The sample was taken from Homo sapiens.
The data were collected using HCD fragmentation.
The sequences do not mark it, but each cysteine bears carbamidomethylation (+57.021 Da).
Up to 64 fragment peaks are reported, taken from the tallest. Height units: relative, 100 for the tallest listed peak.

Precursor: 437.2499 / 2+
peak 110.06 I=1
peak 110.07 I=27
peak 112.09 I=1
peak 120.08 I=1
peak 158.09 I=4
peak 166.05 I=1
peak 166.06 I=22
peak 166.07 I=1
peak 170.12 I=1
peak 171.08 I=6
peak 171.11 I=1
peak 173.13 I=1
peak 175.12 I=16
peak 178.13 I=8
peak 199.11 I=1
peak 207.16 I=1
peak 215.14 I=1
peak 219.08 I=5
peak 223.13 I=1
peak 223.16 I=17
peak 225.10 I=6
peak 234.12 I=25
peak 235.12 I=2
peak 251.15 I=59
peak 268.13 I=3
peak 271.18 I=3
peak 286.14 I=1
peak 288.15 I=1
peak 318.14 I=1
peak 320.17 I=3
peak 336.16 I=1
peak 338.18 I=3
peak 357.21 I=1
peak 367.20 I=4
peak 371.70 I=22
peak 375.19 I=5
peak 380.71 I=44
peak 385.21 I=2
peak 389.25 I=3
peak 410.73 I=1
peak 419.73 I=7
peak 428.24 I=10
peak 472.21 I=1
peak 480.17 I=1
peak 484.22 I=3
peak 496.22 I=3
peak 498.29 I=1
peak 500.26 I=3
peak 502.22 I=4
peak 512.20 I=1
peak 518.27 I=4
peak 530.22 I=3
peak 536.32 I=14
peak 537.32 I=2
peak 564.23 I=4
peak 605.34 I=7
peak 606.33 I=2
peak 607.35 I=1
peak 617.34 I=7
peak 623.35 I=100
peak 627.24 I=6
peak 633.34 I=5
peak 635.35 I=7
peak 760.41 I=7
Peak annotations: y1 = 175.12, y3 = 389.25, y4 = 536.32, y5 = 623.35, y6 = 760.41, y6 2+ = 380.71, b2 = 251.15, b3 = 338.18, y1-NH3 = 158.09, y2-NH3 = 271.18, y5-H2O = 605.34, y6-H2O 2+ = 371.70, b3-H2O = 320.17, b4-H2O 2+ = 234.12, a2 = 223.16, precursor-H2O 2+ = 428.24, internal TL = 215.14, internal HS = 225.10, internal SFT-H2O = 318.14, internal SFT = 336.16, immonium H = 110.07, immonium R-NH3 = 112.09, immonium F = 120.08
Putative IDs:
#1 LHSFTLR (probable, 95%)
Error: -1.8 ppm; Order not fixed by the main ion series: T5-L6